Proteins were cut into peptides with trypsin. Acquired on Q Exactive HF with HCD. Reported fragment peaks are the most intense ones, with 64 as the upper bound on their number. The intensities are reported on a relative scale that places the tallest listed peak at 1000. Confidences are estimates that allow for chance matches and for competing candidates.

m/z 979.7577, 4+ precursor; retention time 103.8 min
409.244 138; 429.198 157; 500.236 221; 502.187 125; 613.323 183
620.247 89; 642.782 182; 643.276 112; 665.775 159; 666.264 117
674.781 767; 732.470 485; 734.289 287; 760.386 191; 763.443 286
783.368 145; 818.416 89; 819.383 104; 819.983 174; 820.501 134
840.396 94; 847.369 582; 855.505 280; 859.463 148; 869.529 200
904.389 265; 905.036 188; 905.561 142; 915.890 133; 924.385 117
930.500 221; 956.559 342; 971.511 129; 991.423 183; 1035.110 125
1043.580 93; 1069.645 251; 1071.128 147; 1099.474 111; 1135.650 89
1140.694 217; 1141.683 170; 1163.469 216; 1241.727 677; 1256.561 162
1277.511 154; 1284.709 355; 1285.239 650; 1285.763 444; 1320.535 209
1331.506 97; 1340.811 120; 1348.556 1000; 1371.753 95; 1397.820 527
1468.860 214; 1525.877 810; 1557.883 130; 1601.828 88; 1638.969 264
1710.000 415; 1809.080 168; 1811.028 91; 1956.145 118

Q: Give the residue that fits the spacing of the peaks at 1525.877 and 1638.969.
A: The gap is 113.092, which matches leucine or isoleucine (L/I), residue mass 113.084.

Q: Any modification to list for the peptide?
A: Yes, list oxidation on M2.

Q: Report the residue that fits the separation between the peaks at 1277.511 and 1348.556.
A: For a gap of 71.045, the match is alanine (A), with residue mass 71.037.

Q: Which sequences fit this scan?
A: {"RM(ox)DGGSGGLGSGDNAPTTEALFVALGAGVTALSHPLLYVK": "high, 99%"}

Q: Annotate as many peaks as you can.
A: 409.244 (y3), 429.198 (int(PTTE)), 500.236 (int(PTTEA)), 613.323 (int(PTTEAL)), 620.247 (b6), 665.775 (b15-H2O++), 666.264 (b15-NH3++), 674.781 (b15++), 732.470 (y6), 734.289 (b8), 763.443 (y15++), 819.383 (a9), 819.983 (y16++), 840.396 (b10-CH4SO), 847.369 (b9), 855.505 (y17++), 869.529 (y7), 904.389 (b10), 905.036 (y18++), 915.890 (b20-NH3++), 924.385 (b20++), 956.559 (y8), 991.423 (b11), 1035.110 (y20++), 1069.645 (y9), 1099.474 (b13-CH4SO), 1140.694 (y10), 1163.469 (b13), 1241.727 (y11), 1277.511 (b14), 1284.709 (y25++), 1331.506 (b15-NH3), 1340.811 (y12), 1348.556 (b15), 1397.820 (y13), 1468.860 (y14), 1525.877 (y15), 1638.969 (y16), 1710.000 (y17), 1809.080 (y18), 1956.145 (y19)